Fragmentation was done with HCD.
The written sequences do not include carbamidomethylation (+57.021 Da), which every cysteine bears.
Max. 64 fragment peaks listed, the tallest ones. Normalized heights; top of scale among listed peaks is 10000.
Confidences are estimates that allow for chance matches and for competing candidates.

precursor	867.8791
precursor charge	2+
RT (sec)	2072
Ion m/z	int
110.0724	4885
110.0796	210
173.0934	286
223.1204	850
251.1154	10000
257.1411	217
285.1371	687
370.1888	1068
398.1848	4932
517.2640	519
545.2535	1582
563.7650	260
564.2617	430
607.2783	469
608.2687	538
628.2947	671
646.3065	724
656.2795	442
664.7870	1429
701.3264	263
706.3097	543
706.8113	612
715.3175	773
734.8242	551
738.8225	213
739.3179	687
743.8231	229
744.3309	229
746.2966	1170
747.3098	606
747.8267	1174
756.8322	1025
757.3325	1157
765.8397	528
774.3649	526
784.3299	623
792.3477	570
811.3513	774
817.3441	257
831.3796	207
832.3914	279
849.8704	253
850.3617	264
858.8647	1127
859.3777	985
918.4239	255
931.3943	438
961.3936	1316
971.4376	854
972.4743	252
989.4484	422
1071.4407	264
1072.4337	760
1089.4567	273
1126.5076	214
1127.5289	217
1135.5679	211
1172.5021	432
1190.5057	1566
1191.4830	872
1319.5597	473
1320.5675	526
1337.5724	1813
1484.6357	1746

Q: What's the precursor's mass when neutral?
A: Neutral mass: 1733.744 Da; formula: (m/z − 1.00728) × 2.

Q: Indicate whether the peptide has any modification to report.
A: Yes, the peptide bears acetylation on the N-terminus.

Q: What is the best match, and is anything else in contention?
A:
  (ac)-AHFFTQGSAHSDTTAD (99%)

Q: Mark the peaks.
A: 110.0724 (imm. H) | 173.0934 (internal-TA) | 223.1204 (a2) | 251.1154 (b2) | 257.1411 (internal-HF-CO) | 285.1371 (internal-HF) | 370.1888 (a3) | 398.1848 (b3) | 545.2535 (b4) | 563.7650 (b10²⁺) | 607.2783 (b11²⁺) | 628.2947 (b5-H2O) | 646.3065 (b5) | 656.2795 (b12-NH3²⁺) | 664.7870 (b12²⁺) | 706.3097 (b13-H2O²⁺) | 706.8113 (b13-NH3²⁺) | 715.3175 (b13²⁺) | 746.2966 (y7) | 756.8322 (b14-H2O²⁺) | 757.3325 (b6-NH3) | 765.8397 (b14²⁺) | 774.3649 (b6) | 792.3477 (b15-H2O²⁺) | 811.3513 (y15²⁺) | 817.3441 (y8) | 831.3796 (b7) | 858.8647 (p-H2O²⁺) | 859.3777 (p-NH3²⁺) | 918.4239 (b8) | 961.3936 (y10) | 971.4376 (b9-H2O) | 989.4484 (b9) | 1071.4407 (y11-H2O) | 1072.4337 (y11-NH3) | 1089.4567 (y11) | 1126.5076 (b10) | 1172.5021 (y12-H2O) | 1190.5057 (y12) | 1319.5597 (y13-H2O) | 1320.5675 (y13-NH3) | 1337.5724 (y13) | 1484.6357 (y14)

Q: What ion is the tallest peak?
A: m/z 251.1154 is labelled b2, which refers to the first 2 residues (AH), charge 1+.

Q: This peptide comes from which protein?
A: Arylsulfatase A (ARSA, P15289), residues 396 to 411.

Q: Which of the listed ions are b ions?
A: b2, b3, b4, b5, b6, b7, b8, b9, b10, b11, b12, b13 and b14.

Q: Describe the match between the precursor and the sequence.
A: Since the calculated m/z is 867.8713, the error works out to +8.9 ppm.